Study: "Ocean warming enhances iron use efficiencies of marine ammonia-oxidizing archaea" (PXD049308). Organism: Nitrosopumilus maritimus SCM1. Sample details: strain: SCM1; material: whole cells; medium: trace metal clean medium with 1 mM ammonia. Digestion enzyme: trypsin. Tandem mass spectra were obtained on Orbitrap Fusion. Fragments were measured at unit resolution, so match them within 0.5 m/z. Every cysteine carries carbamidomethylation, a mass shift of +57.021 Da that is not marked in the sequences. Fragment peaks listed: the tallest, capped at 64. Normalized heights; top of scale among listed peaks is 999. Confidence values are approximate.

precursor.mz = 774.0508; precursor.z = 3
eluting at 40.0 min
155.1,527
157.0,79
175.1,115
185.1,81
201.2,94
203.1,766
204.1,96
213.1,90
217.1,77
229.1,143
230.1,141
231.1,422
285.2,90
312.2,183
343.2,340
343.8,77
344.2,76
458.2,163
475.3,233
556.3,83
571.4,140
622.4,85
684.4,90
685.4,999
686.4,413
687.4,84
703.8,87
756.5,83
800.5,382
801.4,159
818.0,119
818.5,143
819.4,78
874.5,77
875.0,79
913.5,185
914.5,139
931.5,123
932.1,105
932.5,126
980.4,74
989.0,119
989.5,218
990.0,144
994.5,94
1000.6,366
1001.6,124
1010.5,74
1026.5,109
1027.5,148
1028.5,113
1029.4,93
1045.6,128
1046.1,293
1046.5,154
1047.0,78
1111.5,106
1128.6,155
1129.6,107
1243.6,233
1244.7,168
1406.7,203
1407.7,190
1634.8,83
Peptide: VMIDNIDLYDQSIDPIYHR, probability 0.99
Mods: none
Formula: C103H158N26O33S
Precursor error: +4.3 ppm
Cleavages seen: 15 of 18
Protein match: Phosphate ABC transporter, ATPase subunit (Nmar_0483, A9A193)
Species: Nitrosopumilus maritimus
Precursor neutral mass: 2319.131 Da
What each peak is: 175.1 = y1, 312.2 = y2, 475.3 = y3, 685.4 = y5, 343.2 = y5(2+), 800.5 = y6, 913.5 = y7, 1000.6 = y8, 1128.6 = y9, 1243.6 = y10, 622.4 = y10(2+), 1406.7 = y11, 703.8 = y11(2+), 1634.8 = y13, 818.0 = y13(2+), 874.5 = y14(2+), 931.5 = y15(2+), 989.0 = y16(2+), 1045.6 = y17(2+), 231.1 = b2, 458.2 = y3-17, 571.4 = y4-17, 213.1 = b2-18, 203.1 = a2, 1001.6 = y8 iso1, 1129.6 = y9 iso1, 1244.7 = y10 iso1